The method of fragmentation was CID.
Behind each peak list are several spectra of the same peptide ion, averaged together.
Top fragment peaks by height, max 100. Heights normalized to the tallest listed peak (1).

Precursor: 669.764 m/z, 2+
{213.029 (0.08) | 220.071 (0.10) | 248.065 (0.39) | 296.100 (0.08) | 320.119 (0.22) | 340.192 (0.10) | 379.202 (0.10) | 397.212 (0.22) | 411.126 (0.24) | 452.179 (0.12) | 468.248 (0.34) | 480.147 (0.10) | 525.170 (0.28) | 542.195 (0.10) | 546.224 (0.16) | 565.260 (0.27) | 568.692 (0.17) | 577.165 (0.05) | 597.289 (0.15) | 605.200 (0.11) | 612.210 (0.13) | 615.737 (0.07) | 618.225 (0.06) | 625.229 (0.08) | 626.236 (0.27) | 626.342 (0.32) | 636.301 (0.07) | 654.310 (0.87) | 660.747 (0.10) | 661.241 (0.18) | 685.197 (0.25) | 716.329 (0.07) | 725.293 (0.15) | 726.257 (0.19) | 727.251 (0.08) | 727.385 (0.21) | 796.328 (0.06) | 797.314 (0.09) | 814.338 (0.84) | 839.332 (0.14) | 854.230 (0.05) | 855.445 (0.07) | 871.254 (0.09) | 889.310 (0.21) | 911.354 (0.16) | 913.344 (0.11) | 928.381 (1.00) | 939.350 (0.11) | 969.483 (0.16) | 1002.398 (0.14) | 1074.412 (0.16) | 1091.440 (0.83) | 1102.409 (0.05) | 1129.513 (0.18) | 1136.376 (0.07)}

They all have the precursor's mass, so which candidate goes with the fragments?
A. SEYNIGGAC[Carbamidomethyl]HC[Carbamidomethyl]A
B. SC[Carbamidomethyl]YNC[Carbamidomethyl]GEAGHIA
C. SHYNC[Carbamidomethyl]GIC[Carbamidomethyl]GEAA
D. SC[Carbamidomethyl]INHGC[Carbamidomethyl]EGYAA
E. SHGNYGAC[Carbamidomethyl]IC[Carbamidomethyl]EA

B fits best. Counting the matched b and y ions gives 3 for A, 18 for B, 2 for C, 6 for D and 2 for E.

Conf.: high
Fragment matches:
- 220.071: a2
- 248.065: b2
- 340.192: y3
- 379.202: y4-H2O
- 397.212: y4
- 411.126: b3
- 468.248: y5
- 525.170: b4
- 546.224: y10^2+
- 568.692: b10^2+
- 597.289: y6
- 625.229: b11^2+
- 626.236: y11^2+
- 636.301: y7-H2O
- 654.310: y7
- 660.747: precursor-H2O^2+
- 661.241: precursor-NH3^2+
- 685.197: b5
- 796.328: y8-H2O
- 814.338: y8
- 854.230: b7-NH3
- 871.254: b7
- 911.354: y9-NH3
- 928.381: y9
- 1074.412: y10-NH3
- 1091.440: y10
- 1136.376: b10